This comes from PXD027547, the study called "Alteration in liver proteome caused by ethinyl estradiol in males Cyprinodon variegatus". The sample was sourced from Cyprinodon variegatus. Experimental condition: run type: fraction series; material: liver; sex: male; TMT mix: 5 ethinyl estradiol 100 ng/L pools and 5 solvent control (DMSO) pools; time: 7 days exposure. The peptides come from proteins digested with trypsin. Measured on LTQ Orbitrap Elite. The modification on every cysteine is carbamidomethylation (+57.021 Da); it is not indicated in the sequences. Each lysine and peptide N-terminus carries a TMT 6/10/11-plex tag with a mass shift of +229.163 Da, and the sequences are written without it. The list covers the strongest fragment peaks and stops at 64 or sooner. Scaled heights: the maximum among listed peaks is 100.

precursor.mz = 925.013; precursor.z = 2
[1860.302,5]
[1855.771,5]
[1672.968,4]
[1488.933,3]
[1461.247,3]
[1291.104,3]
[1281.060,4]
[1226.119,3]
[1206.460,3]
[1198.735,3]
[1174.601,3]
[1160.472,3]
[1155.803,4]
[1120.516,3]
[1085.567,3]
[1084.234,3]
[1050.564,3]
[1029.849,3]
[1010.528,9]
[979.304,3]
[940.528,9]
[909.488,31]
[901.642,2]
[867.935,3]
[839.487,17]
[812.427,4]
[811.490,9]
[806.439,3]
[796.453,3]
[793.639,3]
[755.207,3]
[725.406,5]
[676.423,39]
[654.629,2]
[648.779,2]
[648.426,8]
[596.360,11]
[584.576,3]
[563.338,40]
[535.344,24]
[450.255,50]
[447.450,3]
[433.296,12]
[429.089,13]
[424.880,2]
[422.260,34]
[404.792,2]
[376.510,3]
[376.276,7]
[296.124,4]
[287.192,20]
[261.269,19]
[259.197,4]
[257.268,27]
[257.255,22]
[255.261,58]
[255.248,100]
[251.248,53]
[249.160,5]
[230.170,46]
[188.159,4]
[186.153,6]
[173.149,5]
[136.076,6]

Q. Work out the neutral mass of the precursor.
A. With 1.00728 as the proton mass, (m/z − 1.00728) × 2 = 1848.011 Da.

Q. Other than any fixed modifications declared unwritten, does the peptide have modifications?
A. Nope.

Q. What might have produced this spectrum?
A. GYILYTPSEYGK
Confidence: very strong, 99%

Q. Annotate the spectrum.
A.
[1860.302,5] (n/a)
[1855.771,5] (n/a)
[1672.968,4] (n/a)
[1488.933,3] (n/a)
[1461.247,3] (n/a)
[1291.104,3] (n/a)
[1281.060,4] (n/a)
[1226.119,3] (n/a)
[1206.460,3] (n/a)
[1198.735,3] (n/a)
[1174.601,3] (n/a)
[1160.472,3] (n/a)
[1155.803,4] (n/a)
[1120.516,3] (n/a)
[1085.567,3] (n/a)
[1084.234,3] (n/a)
[1050.564,3] (n/a)
[1029.849,3] (n/a)
[1010.528,9] (y7)
[979.304,3] (n/a)
[940.528,9] (b6)
[909.488,31] (y6)
[901.642,2] (n/a)
[867.935,3] (n/a)
[839.487,17] (b5)
[812.427,4] (y5)
[811.490,9] (a5)
[806.439,3] (n/a)
[796.453,3] (n/a)
[793.639,3] (n/a)
[755.207,3] (n/a)
[725.406,5] (y4)
[676.423,39] (b4)
[654.629,2] (n/a)
[648.779,2] (n/a)
[648.426,8] (a4)
[596.360,11] (y3)
[584.576,3] (n/a)
[563.338,40] (b3)
[535.344,24] (a3)
[450.255,50] (b2)
[447.450,3] (n/a)
[433.296,12] (y2)
[429.089,13] (n/a)
[424.880,2] (n/a)
[422.260,34] (a2)
[404.792,2] (n/a)
[376.510,3] (n/a)
[376.276,7] (y1)
[296.124,4] (n/a)
[287.192,20] (b1)
[261.269,19] (n/a)
[259.197,4] (a1)
[257.268,27] (n/a)
[257.255,22] (n/a)
[255.261,58] (n/a)
[255.248,100] (n/a)
[251.248,53] (n/a)
[249.160,5] (n/a)
[230.170,46] (cleaved tag)
[188.159,4] (n/a)
[186.153,6] (n/a)
[173.149,5] (n/a)
[136.076,6] (Imm-Y)

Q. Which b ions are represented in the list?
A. b1, b2, b3, b4, b5 and b6.

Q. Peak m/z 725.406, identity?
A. m/z 725.406 is y4: the last 4 residues (EYGK), charge 1+.